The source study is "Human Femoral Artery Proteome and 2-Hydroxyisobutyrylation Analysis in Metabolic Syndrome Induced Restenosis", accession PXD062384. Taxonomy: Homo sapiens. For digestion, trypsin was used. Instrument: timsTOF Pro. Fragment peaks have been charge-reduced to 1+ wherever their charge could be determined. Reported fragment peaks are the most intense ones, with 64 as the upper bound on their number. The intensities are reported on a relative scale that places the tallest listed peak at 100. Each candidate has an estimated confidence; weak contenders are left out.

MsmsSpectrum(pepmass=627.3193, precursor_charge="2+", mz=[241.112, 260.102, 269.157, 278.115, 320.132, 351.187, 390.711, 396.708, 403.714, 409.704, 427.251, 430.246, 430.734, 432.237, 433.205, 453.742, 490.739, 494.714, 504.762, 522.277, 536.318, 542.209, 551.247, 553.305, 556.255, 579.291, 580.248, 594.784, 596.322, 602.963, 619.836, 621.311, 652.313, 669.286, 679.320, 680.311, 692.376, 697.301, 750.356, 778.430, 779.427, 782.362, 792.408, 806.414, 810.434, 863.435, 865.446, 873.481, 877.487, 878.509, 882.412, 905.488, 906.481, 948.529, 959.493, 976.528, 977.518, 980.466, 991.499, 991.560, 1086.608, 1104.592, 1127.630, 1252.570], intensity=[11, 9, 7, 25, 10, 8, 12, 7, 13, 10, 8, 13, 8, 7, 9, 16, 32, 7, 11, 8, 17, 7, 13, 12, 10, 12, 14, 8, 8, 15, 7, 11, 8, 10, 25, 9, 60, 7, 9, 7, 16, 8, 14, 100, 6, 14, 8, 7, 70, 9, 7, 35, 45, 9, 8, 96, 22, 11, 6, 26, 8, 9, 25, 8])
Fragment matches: y2+ = 278.115, b4+ = 427.251, b6+ = 692.376, b7+ = 806.414, b7++ = 403.714, b8+ = 905.488, b9+ = 976.528, b10+ = 1104.592, b9-NH3+ = 959.493, a7+ = 778.430, a8+ = 877.487, a9+ = 948.529
Match: ILEAHQNVAQM
Chance of being right: 98%
Competing matches: n/a
PTMs: none | Chemical formula: C53H88N16O17S | Calculated mass: 1252.6234 Da | Precursor mass error: +0.5 ppm | Explained intensity: 41% | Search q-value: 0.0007 | Measured neutral mass: 1252.624 Da | Specificity: one end was not made by the enzyme | Residues the ladder does not order: I1-A4, H5-Q6